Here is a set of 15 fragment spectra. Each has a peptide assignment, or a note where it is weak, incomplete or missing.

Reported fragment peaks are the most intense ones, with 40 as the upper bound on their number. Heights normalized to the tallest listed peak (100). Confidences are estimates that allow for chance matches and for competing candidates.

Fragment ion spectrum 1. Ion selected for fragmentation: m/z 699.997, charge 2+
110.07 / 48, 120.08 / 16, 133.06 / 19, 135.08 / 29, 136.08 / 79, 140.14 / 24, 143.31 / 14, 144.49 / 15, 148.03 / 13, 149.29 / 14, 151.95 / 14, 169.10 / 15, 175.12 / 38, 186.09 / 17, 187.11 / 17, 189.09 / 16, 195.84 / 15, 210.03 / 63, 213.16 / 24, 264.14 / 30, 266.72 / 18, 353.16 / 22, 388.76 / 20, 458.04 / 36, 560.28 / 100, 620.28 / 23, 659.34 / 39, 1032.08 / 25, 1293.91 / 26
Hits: not identified
Measured neutral mass: 1397.979 Da

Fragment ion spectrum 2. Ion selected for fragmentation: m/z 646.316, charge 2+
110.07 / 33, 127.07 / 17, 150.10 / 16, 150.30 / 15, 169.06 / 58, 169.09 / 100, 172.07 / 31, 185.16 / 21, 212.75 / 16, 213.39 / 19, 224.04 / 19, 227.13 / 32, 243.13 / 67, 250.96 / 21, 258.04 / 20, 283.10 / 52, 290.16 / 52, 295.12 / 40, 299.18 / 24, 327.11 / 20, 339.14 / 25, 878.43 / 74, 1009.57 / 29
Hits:
1. ELAMELRNC[Carbamidomethyl]R (outside chance)
Measured neutral mass: 1290.617 Da
Peaks accounted for: 243.13 b2+

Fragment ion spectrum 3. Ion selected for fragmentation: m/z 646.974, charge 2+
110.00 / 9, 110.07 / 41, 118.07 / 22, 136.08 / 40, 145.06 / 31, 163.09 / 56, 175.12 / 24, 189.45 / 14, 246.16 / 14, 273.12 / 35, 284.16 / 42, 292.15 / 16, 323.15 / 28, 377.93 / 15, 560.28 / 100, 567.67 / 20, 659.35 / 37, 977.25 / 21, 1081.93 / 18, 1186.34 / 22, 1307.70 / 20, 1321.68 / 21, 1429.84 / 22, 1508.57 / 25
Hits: unknown
Measured neutral mass: 1291.933 Da

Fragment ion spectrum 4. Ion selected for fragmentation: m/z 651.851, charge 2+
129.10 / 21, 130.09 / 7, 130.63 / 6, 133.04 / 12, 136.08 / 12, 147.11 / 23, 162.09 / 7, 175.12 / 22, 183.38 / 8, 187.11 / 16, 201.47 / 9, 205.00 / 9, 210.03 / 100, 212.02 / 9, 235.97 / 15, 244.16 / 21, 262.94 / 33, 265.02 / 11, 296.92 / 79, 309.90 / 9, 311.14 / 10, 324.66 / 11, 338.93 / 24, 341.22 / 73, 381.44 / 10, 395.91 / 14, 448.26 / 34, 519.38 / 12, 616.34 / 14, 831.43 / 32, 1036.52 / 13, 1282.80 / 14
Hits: unassigned
Measured neutral mass: 1301.687 Da

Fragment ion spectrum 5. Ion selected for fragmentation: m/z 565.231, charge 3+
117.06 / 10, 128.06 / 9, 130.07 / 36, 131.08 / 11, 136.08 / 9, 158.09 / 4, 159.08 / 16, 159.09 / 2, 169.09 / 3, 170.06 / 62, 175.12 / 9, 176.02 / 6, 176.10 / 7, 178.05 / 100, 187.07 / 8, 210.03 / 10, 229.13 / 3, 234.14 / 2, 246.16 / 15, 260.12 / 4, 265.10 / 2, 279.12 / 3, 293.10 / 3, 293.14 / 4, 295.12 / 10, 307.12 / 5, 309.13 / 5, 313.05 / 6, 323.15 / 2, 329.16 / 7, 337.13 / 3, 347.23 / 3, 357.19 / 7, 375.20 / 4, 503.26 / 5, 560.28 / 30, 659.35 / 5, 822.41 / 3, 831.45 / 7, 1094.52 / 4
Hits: none found
Measured neutral mass: 1692.671 Da

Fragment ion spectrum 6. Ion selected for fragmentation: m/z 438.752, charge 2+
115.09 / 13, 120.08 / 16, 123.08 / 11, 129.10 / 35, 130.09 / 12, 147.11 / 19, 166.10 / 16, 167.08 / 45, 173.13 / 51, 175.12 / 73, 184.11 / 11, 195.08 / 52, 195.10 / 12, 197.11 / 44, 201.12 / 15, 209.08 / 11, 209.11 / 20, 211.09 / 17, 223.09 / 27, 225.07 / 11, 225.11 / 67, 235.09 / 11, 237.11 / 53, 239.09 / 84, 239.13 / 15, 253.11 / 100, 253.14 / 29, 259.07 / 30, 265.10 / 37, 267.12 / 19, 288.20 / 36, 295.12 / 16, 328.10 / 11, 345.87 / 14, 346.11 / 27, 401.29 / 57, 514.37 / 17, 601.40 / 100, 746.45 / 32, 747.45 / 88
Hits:
1. QM[Oxidation]SLLLR (probable)
Intensity explained: 25%; Measured neutral mass: 875.489 Da; Order taken from the database: Q1-M2
Peaks accounted for: 601.40 y5+, 175.12 y1+, 401.29 y3+, 288.20 y2+, 259.07 b2-NH3+, 346.11 b3-NH3+, 514.37 y4+

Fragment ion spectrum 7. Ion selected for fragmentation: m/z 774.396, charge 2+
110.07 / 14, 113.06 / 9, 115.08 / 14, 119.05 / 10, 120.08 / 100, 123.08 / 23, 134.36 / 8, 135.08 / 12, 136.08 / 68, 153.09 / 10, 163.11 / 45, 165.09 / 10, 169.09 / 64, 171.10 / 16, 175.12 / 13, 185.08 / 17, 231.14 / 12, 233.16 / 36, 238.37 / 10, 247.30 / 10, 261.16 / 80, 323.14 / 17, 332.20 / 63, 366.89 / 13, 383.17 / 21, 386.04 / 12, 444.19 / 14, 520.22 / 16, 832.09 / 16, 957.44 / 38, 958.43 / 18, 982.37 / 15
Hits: unidentified
Measured neutral mass: 1546.777 Da

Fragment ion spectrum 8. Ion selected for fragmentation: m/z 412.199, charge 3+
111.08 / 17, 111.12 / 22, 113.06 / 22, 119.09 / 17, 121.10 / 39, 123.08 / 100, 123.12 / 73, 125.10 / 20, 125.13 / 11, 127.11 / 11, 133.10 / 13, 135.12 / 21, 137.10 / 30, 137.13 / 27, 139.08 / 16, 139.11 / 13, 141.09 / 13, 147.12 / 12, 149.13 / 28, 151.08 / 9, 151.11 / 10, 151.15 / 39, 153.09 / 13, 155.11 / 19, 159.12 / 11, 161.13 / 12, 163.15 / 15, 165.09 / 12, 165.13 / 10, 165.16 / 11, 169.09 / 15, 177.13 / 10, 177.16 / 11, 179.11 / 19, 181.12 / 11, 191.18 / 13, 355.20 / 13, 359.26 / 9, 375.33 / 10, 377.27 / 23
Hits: no confident match
Measured neutral mass: 1233.575 Da

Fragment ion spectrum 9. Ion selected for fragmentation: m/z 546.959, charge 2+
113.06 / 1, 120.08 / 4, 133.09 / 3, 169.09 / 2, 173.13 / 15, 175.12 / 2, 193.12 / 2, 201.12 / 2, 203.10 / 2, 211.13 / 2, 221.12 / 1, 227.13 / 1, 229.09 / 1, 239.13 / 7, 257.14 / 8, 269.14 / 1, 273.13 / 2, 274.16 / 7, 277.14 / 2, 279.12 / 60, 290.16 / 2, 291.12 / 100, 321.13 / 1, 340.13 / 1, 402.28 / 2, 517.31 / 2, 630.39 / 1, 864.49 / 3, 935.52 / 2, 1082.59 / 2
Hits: unassigned
Measured neutral mass: 1091.903 Da

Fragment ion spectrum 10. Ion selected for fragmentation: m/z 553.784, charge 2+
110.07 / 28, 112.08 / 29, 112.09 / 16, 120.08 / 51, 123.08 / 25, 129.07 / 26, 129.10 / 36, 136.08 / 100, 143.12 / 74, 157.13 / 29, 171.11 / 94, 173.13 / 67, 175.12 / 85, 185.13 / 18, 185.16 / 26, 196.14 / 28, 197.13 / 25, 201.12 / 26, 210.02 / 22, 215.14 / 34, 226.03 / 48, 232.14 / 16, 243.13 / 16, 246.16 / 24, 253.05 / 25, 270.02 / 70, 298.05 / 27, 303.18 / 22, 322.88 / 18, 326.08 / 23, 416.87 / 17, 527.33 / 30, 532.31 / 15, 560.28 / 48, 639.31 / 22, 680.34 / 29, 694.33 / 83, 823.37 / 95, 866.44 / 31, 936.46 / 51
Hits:
1. LGQQYEGVGR (uncertain)
Measured neutral mass: 1105.553 Da
Peaks accounted for: 136.08 imm Y, 171.11 b2+, 175.12 y1+, 143.12 a2+, 936.46 y8+, 680.34 y6+, 232.14 y2+, 112.09 imm R-NH3

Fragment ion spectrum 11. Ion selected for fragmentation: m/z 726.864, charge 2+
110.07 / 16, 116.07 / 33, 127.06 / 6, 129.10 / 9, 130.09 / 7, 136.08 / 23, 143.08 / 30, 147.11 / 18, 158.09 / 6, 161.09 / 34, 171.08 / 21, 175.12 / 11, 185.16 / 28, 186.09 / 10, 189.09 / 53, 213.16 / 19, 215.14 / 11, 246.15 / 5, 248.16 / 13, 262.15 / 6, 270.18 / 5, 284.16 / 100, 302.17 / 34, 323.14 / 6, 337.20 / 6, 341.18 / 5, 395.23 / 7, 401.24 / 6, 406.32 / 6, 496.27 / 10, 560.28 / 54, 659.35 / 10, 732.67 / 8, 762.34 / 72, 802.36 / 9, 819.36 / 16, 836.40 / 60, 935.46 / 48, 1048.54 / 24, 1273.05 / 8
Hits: unassigned
Measured neutral mass: 1451.713 Da

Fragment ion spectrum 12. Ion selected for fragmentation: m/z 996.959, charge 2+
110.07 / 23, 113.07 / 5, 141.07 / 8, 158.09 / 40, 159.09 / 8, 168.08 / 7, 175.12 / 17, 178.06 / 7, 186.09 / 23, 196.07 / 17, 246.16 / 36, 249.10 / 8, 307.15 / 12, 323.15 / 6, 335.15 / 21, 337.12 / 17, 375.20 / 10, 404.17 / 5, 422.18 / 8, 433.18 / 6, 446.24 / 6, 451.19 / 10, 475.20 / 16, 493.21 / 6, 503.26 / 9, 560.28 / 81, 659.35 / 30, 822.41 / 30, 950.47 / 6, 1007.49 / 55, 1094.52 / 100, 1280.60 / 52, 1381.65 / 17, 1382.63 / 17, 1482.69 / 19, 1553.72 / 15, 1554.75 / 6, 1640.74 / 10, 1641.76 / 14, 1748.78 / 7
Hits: no peptide assigned
Measured neutral mass: 1991.903 Da

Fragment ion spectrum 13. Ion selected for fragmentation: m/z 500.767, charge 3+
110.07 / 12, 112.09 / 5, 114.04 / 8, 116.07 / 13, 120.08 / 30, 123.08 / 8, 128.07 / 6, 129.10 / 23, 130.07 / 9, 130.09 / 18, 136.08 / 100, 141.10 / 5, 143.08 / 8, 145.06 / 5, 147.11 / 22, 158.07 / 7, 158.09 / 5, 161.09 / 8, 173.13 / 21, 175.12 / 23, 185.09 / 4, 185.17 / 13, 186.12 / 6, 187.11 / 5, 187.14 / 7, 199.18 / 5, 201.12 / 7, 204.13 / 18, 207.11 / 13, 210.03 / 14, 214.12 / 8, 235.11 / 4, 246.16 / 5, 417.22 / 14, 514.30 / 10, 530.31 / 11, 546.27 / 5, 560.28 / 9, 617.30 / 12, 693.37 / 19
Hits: no reliable match
Measured neutral mass: 1499.279 Da

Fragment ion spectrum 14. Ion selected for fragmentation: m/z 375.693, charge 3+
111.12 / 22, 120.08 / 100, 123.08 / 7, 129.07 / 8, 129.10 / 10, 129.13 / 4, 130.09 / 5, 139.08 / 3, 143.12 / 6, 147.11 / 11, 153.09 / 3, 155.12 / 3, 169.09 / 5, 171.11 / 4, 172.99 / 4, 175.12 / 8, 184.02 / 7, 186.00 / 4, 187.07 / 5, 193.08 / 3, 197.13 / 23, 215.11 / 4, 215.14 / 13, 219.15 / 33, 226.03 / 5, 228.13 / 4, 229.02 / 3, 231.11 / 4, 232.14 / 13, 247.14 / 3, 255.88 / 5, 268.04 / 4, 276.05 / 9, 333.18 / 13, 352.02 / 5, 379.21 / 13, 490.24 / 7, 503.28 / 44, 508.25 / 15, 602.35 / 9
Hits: unknown
Measured neutral mass: 1124.057 Da

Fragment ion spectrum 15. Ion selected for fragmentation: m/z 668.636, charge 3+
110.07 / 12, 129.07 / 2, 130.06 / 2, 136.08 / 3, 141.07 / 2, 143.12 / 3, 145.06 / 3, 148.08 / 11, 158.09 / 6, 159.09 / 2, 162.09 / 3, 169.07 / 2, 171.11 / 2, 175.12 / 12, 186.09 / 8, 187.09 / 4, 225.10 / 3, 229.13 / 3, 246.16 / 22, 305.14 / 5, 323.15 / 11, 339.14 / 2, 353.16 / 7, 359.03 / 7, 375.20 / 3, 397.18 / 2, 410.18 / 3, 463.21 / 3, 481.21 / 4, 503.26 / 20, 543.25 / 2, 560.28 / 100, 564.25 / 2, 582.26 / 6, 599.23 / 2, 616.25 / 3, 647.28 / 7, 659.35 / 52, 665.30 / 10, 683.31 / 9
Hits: unassigned
Measured neutral mass: 2002.886 Da

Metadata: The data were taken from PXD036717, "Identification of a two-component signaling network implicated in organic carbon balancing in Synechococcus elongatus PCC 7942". The sample derives from Synechococcus elongatus PCC 7942 = FACHB-805. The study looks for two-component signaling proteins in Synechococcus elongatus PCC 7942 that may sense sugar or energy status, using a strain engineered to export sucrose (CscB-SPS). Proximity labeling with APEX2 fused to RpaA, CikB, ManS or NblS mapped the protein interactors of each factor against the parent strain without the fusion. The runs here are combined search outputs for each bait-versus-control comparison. Enzymatic digestion was performed using trypsin. Instrument | Q Exactive. Fragment peaks have been charge-reduced to 1+ wherever their charge could be determined.